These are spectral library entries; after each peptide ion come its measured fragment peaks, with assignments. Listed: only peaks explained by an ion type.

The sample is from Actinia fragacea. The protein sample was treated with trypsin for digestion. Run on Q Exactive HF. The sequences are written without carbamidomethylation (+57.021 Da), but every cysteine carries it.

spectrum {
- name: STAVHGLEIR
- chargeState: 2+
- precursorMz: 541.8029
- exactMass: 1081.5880
ProductMz Int. annotation
102.055 12 imm. E
110.071 59 imm. H
158.092 8 y1-NH3
161.091 9 a2
171.076 22 b2-H2O
175.119 37 y1
189.086 16 b2
242.113 51 b3-H2O
260.123 38 b3
271.176 6 y2-NH3
288.202 42 y2
308.170 8 internal AVH
341.182 6 b4-H2O
362.707 58 y6^2
412.241 12 y7^2
437.212 6 internal HGLE
447.761 22 y8^2
498.282 9 y9^2
530.327 11 y4
532.793 10 prec-H2O^2
587.349 73 y5
724.407 100 y6
795.401 7 b8
823.482 19 y7
894.513 19 y8
}
Conf.: secure

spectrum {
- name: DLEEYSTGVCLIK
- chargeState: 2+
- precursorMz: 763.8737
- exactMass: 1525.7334
ProductMz Int. annotation
102.055 9 imm. E
129.102 5 y1-H2O
130.086 6 y1-NH3
136.075 22 imm. Y
147.112 16 y1
157.097 3 internal GV
201.123 100 a2
215.138 3 internal LE-CO
229.118 61 b2
231.097 6 internal EE-CO
241.081 11 internal EE-H2O
243.134 5 internal LE
246.126 2 internal CL-CO
259.092 31 internal EE
260.196 11 y2
274.121 8 internal CL
317.127 5 internal GVC
330.164 2 a3
340.149 3 b3-H2O
358.159 33 b3
372.176 3 internal LEE
373.281 6 y3
387.204 5 internal CLI
404.145 6 internal EEY-H2O
422.155 3 internal EEY
430.211 4 internal GVCL
459.207 4 a4
469.190 4 b4-H2O
487.201 22 b4
533.310 24 y4
632.378 5 y5
650.260 4 b5
689.398 28 y6
790.446 30 y7
859.469 2 y8-H2O
877.478 66 y8
1151.572 4 y10-H2O
1169.583 33 y10
1280.621 6 y11-H2O
1298.629 16 y11
}
Conf.: secure

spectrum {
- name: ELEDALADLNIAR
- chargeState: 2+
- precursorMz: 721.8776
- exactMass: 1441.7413
ProductMz Int. annotation
102.055 15 a1
157.133 3 internal AL-CO
175.119 13 y1
185.128 4 internal AL
187.071 4 internal DA
200.138 7 internal LN-CO
201.123 4 internal DL-CO
215.138 49 a2
217.082 2 internal ED-CO
225.123 17 b2-H2O
227.066 6 internal ED-H2O
228.134 11 internal LN
229.117 4 internal DL
243.133 24 b2
245.076 17 internal ED
246.155 10 y2
298.102 5 internal EDA-H2O
300.154 4 internal DAL
316.113 14 internal EDA
341.217 13 internal LNI
354.164 11 b3-H2O
358.160 4 internal LED
359.238 3 y3
372.175 3 b3
429.196 9 internal LEDA
456.254 2 y4-NH3
469.191 31 b4-H2O
473.282 12 y4
487.202 3 b4
530.245 5 a5
540.227 16 b5-H2O
558.239 7 b5
586.365 36 y5
653.311 4 b6-H2O
671.322 3 b6
701.391 44 y6
772.428 100 y7
885.512 62 y8
956.549 27 y9
1071.576 37 y10
1182.599 3 y11-H2O
1200.616 30 y11
}
Conf.: secure

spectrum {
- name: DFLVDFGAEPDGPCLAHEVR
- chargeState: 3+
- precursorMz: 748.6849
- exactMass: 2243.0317
ProductMz Int. annotation
101.071 4 internal GA-CO
102.055 8 imm. E
120.080 22 imm. F
129.066 7 internal GA
175.118 14 y1
185.164 10 internal LV-CO
201.086 6 internal AE
205.096 5 internal FG
213.087 6 internal PD
213.159 7 internal LV
215.102 10 internal VD
235.107 73 a2
258.107 8 internal GAE
261.160 4 internal FL
263.102 100 b2
274.186 12 y2
276.133 6 internal FGA
320.123 17 internal DFG
328.185 11 internal LVD
376.185 45 b3
391.159 10 internal DFGA
403.228 9 y3
405.176 3 internal FGAE
475.252 7 b4
491.247 5 y8^2
519.758 30 y9^2
540.285 13 y4
611.324 20 y5
616.792 12 y11-H2O^2
625.798 74 y11^2
681.313 13 y12-H2O^2
690.320 8 y12^2
725.834 6 y13^2
745.347 4 y14-H2O^2
754.349 8 y14^2
754.847 9 y14^2 13C
827.881 6 y15^2
885.395 8 y16^2
934.927 6 y17^2
981.484 11 y8
1038.513 43 y9
1153.531 6 y10
1232.568 5 y11-H2O
1233.552 4 y11-NH3
1250.590 72 y11
1379.636 6 y12
}
Conf.: secure